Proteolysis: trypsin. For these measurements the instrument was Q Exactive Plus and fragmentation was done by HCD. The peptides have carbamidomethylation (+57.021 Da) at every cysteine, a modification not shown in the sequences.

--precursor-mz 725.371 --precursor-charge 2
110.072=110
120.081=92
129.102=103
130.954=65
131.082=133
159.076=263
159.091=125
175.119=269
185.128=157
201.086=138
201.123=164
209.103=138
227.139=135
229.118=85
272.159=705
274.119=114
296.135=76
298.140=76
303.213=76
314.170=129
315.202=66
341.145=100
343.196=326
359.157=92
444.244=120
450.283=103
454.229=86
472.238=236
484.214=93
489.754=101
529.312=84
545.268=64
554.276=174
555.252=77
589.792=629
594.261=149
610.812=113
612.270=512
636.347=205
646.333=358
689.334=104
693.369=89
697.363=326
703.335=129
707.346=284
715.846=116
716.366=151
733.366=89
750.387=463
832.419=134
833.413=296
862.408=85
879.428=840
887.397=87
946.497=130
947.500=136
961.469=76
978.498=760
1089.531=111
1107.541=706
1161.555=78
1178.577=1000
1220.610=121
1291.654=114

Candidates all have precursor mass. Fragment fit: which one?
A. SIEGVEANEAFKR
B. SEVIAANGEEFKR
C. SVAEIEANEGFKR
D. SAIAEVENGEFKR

Candidate D. The number of matched b and y ions is 4 for A, 4 for B, 5 for C and 18 for D.

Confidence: 0.99
Ions assigned: 1178.577 -> y10 | 879.428 -> y7 | 978.498 -> y8 | 1107.541 -> y9 | 272.159 -> b3 | 589.792 -> y10^2 | 750.387 -> y6 | 646.333 -> y11^2 | 343.196 -> b4 | 175.119 -> y1 | 159.076 -> b2 | 472.238 -> b5 | 636.347 -> y5 | 554.276 -> y9^2 | 201.123 -> int. EV-CO | 185.128 -> int. AI | 716.366 -> precursor-H2O^2 | 201.086 -> int. AE | 131.082 -> a2 | 314.170 -> int. IAE | 444.244 -> a5 | 1291.654 -> y11 | 1089.531 -> y9-H2O | 450.283 -> y3 | 489.754 -> y8^2 | 120.081 -> Imm-F | 733.366 -> y6-NH3 | 454.229 -> b5-H2O | 229.118 -> int. EV | 862.408 -> y7-NH3 | 1161.555 -> y10-NH3 | 961.469 -> y8-NH3 | 303.213 -> y2 | 315.202 -> a4 | 545.268 -> y9-H2O^2